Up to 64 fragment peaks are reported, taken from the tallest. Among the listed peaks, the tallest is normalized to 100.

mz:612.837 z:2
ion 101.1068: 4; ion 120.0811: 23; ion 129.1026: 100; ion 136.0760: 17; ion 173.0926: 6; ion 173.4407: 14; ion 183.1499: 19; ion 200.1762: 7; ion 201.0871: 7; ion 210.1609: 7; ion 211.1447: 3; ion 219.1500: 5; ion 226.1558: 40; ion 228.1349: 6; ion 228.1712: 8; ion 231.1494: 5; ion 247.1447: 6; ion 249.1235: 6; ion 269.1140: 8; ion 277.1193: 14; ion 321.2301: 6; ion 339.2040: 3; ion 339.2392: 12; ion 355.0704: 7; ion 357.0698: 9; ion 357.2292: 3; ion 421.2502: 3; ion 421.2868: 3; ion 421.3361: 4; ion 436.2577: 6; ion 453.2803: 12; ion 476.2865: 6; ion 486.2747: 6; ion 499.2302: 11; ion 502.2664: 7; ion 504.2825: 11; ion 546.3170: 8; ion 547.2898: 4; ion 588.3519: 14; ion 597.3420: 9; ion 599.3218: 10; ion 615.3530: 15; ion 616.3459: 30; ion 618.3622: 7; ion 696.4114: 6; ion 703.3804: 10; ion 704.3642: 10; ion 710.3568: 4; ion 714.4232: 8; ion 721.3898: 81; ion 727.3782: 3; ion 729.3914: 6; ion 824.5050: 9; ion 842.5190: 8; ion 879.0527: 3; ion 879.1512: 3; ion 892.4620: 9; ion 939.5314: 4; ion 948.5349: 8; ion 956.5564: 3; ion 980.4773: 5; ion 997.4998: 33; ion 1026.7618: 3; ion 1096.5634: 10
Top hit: KVFEPKLNYS
How sure: very strong
PTMs: none | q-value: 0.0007 | Protein: AP-2 complex subunit mu (AP2M1, Q96CW1) | Species: Homo sapiens
Explained peaks:
ion 101.1068: 4 (a1); ion 120.0811: 23 (imm. F); ion 129.1026: 100 (n/a); ion 136.0760: 17 (imm. Y); ion 173.0926: 6 (n/a); ion 173.4407: 14 (n/a); ion 183.1499: 19 (n/a); ion 200.1762: 7 (a2); ion 201.0871: 7 (n/a); ion 210.1609: 7 (b2-H2O); ion 211.1447: 3 (b2-NH3); ion 219.1500: 5 (n/a); ion 226.1558: 40 (n/a); ion 228.1349: 6 (n/a); ion 228.1712: 8 (b2); ion 231.1494: 5 (n/a); ion 247.1447: 6 (n/a); ion 249.1235: 6 (n/a); ion 269.1140: 8 (y2); ion 277.1193: 14 (n/a); ion 321.2301: 6 (n/a); ion 339.2040: 3 (n/a); ion 339.2392: 12 (int. PKL); ion 355.0704: 7 (n/a); ion 357.0698: 9 (n/a); ion 357.2292: 3 (b3-H2O); ion 421.2502: 3 (n/a); ion 421.2868: 3 (n/a); ion 421.3361: 4 (n/a); ion 436.2577: 6 (n/a); ion 453.2803: 12 (int. PKLN); ion 476.2865: 6 (a4); ion 486.2747: 6 (b4-H2O); ion 499.2302: 11 (n/a); ion 502.2664: 7 (int. FEPK); ion 504.2825: 11 (b4); ion 546.3170: 8 (n/a); ion 547.2898: 4 (n/a); ion 588.3519: 14 (n/a); ion 597.3420: 9 (n/a); ion 599.3218: 10 (n/a); ion 615.3530: 15 (n/a); ion 616.3459: 30 (int. PKLNY); ion 618.3622: 7 (n/a); ion 696.4114: 6 (n/a); ion 703.3804: 10 (y6-H2O); ion 704.3642: 10 (y6-NH3); ion 710.3568: 4 (n/a); ion 714.4232: 8 (n/a); ion 721.3898: 81 (y6); ion 727.3782: 3 (n/a); ion 729.3914: 6 (n/a); ion 824.5050: 9 (b7-H2O); ion 842.5190: 8 (b7); ion 879.0527: 3 (n/a); ion 879.1512: 3 (n/a); ion 892.4620: 9 (n/a); ion 939.5314: 4 (b8-NH3); ion 948.5349: 8 (n/a); ion 956.5564: 3 (b8); ion 980.4773: 5 (y8-NH3); ion 997.4998: 33 (y8); ion 1026.7618: 3 (n/a); ion 1096.5634: 10 (y9)

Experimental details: This sample is of Homo sapiens origin. The workflow contained no protease digestion step. Spectra from Orbitrap Fusion.